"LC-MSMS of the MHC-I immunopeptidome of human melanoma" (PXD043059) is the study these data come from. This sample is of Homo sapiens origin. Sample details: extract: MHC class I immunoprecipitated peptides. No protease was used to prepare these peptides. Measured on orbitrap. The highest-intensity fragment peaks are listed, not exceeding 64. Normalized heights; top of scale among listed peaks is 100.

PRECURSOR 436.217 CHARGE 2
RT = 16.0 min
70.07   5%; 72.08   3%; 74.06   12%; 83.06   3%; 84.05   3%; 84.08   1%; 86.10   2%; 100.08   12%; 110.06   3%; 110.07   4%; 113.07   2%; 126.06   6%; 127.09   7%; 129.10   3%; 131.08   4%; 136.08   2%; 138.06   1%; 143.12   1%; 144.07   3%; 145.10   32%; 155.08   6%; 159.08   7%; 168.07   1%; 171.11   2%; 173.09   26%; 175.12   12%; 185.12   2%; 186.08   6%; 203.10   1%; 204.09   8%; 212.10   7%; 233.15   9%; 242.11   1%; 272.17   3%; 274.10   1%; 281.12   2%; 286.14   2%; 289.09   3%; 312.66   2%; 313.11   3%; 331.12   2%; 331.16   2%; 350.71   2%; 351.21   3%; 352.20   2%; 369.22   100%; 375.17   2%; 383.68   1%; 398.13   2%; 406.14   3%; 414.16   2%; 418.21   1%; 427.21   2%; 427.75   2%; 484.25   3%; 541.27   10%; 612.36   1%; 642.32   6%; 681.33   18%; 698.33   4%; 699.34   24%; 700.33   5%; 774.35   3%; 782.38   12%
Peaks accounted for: 175.12: y1, 272.17: y2, 369.22: y3, 484.25: y4, 541.27: y5, 642.32: y6, 699.34: y7, 173.09: b2, 331.16: b4, 351.21: y3-H2O, 352.20: y3-NH3, 312.66: y6-H2O^2, 681.33: y7-H2O, 782.38: y8-H2O, 155.08: b2-H2O, 212.10: b3-H2O, 145.10: a2, 427.21: p-H2O^2, 131.08: internal TG-CO, 159.08: internal TG, 274.10: internal TGD, 331.12: internal GTGD, 70.07: P immonium, 74.06: T immonium
First choice: ATGTGDPPR
Est. probability: 99%
Other candidates: nothing close
Calculated monoisotopic mass: 870.4195 Da | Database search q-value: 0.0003 | Neutral mass: 870.419 Da | Order not fixed by the main ion series: A1-T2